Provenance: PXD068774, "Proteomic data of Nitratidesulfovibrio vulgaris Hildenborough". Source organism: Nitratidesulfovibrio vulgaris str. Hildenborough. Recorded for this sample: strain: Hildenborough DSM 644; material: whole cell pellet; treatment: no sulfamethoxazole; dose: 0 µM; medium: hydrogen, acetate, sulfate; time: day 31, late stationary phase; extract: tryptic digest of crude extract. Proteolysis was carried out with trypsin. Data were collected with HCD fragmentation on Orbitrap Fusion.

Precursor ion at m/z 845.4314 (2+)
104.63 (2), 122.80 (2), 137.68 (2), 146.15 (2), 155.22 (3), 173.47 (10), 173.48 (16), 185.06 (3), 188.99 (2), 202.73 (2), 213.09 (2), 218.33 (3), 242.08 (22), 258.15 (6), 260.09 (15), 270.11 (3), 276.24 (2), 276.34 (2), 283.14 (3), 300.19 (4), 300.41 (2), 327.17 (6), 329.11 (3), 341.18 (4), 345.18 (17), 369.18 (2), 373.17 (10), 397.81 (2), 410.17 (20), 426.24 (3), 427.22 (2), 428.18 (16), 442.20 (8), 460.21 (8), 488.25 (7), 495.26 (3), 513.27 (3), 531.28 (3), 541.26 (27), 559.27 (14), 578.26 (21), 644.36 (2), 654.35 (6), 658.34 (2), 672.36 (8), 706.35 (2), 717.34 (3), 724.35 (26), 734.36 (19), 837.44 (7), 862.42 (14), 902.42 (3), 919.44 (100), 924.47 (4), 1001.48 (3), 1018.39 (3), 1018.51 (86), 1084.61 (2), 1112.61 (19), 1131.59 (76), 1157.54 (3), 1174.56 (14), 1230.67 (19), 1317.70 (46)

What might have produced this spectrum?
* DSGISVIVGQRPGGANY (confident)

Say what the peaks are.
578.26 y6, 734.36 y7, 862.42 y8, 919.44 y9, 1018.51 y10, 1131.59 y11, 1230.67 y12, 1317.70 y13, 260.09 b3, 373.17 b4, 460.21 b5, 559.27 b6, 672.36 b7, 1112.61 b11, 717.34 y7-17, 902.42 y9-17, 1001.48 y10-17, 185.06 b2-18, 242.08 b3-18, 442.20 b5-18, 541.26 b6-18, 654.35 b7-18, 345.18 a4, 531.28 a6, 644.36 a7, 1084.61 a11, 258.15 internal SGI, 283.14 internal PGGA, 300.19 internal ISV